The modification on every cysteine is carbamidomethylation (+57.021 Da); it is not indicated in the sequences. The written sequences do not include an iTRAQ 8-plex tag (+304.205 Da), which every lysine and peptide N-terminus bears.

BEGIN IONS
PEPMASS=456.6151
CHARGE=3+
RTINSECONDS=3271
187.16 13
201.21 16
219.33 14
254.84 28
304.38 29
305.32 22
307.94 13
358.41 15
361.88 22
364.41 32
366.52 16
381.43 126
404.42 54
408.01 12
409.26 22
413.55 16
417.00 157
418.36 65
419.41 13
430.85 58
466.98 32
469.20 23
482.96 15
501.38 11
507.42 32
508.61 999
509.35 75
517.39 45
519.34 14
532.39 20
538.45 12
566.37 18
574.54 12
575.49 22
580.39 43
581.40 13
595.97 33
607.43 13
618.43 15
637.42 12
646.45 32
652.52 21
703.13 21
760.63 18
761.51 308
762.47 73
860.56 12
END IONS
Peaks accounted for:
| m/z | ion |
|---|---|
| 508.61 | y2 +GK |
| 254.84 | y2++ |
| 304.38 | y3++ +V |
| 361.88 | y4++ +D |
| 404.42 | b1 +V |
| 517.39 | b2 +L |
| 646.45 | b3 +E |
| 761.51 | b4 +D |
| 381.43 | b4++ |
| 860.56 | b5 +V |
| 430.85 | b5++ |
| 762.47 | b4 isotope |
Likeliest peptide: VLEDVGK - 0.95
Modified residues: only the fixed ones
Elemental formula: C47[13C]14H106N14[15N]2O18
Theoretical neutral mass: 1366.8281 Da
Precursor error: -3.4 ppm
Intensity explained: 66%
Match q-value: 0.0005
Precursor neutral mass: 1366.823 Da
Stretches of unproven order: G6-K7

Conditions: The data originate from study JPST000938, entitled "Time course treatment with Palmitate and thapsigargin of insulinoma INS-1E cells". Sampled organism(s): Rattus rattus. Sample details: material: INS-1E insulinoma cells; strain: INS-1E. The proteins had been digested by trypsin. The mass spectrometer used was LTQ Orbitrap Velos, with CID as the fragmentation method. The fragment scans are low resolution (about ±0.5 m/z).